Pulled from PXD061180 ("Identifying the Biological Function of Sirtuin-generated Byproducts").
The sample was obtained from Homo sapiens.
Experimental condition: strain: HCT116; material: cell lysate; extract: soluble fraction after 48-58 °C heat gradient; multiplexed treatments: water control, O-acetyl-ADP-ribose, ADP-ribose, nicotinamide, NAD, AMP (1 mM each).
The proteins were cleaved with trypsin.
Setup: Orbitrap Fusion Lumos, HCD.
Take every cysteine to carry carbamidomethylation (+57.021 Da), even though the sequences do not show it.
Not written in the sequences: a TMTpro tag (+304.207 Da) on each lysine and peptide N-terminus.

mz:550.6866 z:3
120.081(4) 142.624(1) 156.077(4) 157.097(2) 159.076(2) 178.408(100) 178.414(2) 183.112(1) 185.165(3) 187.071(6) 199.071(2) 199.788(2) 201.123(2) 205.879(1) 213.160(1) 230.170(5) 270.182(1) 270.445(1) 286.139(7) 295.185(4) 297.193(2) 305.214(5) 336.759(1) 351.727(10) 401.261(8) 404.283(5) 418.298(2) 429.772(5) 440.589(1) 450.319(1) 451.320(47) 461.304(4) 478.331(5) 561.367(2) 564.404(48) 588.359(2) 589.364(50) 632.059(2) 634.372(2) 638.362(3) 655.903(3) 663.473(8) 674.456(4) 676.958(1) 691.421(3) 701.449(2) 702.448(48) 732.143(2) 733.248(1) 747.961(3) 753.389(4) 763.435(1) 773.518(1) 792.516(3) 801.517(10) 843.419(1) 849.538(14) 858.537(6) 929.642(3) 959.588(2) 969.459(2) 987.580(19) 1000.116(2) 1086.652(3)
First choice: QGLVVGIDLK (moderate, 65%); QGVLVGIDLK (very low, 35%)
These differ by one swap of neighbours.
Identified fragments (top candidate): 451.320 y1 +K | 564.404 y2 +L | 792.516 y4 +ID | 849.538 y5 +G | 702.448 b4 | 801.517 b5 +V | 858.537 b6 +G | 1086.652 b8 +ID | 674.456 a4 | 773.518 a5 | 270.182 int(GLV) | 286.139 int(GID) | 305.214 whole tag